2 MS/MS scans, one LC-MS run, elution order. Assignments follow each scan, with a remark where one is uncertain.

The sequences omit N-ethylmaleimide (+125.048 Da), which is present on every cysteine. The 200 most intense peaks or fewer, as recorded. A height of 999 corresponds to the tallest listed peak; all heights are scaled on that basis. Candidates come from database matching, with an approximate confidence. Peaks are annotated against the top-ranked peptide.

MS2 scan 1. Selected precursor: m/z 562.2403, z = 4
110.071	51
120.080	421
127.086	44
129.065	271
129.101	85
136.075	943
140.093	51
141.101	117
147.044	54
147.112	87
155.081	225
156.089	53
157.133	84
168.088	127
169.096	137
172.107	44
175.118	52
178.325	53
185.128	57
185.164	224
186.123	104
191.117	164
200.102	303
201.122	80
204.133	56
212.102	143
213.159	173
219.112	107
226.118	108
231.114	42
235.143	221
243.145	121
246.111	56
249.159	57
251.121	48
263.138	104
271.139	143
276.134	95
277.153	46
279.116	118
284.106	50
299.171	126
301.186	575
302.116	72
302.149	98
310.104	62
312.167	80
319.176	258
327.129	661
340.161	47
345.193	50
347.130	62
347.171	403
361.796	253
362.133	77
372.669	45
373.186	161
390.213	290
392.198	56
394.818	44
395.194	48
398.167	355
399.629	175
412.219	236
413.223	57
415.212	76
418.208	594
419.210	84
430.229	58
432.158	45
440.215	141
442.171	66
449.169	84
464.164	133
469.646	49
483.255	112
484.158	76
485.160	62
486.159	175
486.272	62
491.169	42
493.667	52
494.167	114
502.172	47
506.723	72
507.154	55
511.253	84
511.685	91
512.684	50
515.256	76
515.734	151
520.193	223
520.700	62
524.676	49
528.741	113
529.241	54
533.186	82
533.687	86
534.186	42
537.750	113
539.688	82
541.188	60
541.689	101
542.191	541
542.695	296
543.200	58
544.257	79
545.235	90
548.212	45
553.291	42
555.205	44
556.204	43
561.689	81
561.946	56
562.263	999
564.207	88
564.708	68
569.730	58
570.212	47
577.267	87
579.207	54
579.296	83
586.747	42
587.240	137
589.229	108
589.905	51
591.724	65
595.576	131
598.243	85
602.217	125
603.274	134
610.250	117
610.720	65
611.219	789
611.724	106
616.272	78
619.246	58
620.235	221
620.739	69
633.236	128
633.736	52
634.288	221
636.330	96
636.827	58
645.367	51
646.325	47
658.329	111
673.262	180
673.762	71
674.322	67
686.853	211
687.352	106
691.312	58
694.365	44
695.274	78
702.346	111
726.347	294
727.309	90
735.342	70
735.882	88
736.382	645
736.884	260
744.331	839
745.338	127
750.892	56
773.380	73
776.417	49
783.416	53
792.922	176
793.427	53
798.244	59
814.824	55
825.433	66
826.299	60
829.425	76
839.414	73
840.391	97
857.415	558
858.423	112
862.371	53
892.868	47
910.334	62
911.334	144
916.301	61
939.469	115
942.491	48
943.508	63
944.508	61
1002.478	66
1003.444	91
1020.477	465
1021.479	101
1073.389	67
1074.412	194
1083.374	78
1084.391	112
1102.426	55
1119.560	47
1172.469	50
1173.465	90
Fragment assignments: no assignments
Proposed peptide: unidentified

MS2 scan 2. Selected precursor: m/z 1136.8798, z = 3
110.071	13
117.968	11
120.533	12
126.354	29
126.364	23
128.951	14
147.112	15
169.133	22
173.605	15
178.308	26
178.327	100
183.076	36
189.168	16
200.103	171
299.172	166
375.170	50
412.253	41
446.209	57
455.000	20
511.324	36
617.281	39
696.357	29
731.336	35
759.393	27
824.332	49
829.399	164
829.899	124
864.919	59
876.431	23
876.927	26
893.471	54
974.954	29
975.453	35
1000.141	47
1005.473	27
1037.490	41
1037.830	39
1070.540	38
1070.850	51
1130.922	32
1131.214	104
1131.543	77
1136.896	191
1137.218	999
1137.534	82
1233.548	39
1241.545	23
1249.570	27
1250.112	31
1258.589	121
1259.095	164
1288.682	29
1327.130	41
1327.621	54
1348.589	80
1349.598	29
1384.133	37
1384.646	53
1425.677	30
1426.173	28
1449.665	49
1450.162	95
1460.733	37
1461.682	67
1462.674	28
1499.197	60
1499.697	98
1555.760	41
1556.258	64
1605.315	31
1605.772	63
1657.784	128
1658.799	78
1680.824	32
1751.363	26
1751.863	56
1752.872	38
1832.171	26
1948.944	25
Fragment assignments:
- 147.112: y1
- 375.170: y2
- 446.209: y3
- 696.357: y5
- 1233.548: y9
- 617.281: y9²⁺
- 1348.589: y10
- 1461.682: y11
- 731.336: y11²⁺
- 1657.784: y13
- 829.399: y13²⁺
- 864.919: y14²⁺
- 974.954: y16²⁺
- 1258.589: y22²⁺
- 1327.130: y23²⁺
- 1384.133: y24²⁺
- 1449.665: y25²⁺
- 1499.197: y26²⁺
- 1555.760: y27²⁺
- 1037.490: y27³⁺
- 200.103: b2
- 299.172: b3
- 412.253: b4
- 511.324: b5
- 893.471: b8
- 1288.682: b12
- 1460.733: b14
- 759.393: b15²⁺
- 1680.824: b16
- 876.431: b17²⁺
- 1425.677: b26²⁺
- 1249.570: y22-H2O²⁺
- 183.076: b2-NH3
- 1131.214: precursor-NH3³⁺
- 110.071: immonium H
- 829.899: y13²⁺+i
- 876.927: b17²⁺+i
- 975.453: y16²⁺+i
- 1037.830: y27³⁺+i
- 1131.543: precursor-NH3³⁺+i
- 1259.095: y22²⁺+i
- 1327.621: y23²⁺+i
- 1349.598: y10+i
- 1384.646: y24²⁺+i
- 1426.173: b26²⁺+i
- 1450.162: y25²⁺+i
- 1462.674: y11+i
- 1499.697: y26²⁺+i
- 1556.258: y27²⁺+i
- 1658.799: y13+i
Proposed peptide: AQVIVMNHPGQIGN(deam)GYAPVLDCHTAHIACK
Match probability: 95%
Calculated monoisotopic mass: 3407.6213 Da | Backbone bonds with an ion: 20 of 29 | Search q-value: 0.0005

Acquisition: The study's record names Yarrowia lipolytica and Rhodotorula toruloides. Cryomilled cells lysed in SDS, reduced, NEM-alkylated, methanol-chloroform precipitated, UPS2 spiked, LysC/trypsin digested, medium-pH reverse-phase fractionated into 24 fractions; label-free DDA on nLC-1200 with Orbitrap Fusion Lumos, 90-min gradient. Proteolysis was carried out with trypsin. The experiment used HCD for fragmentation.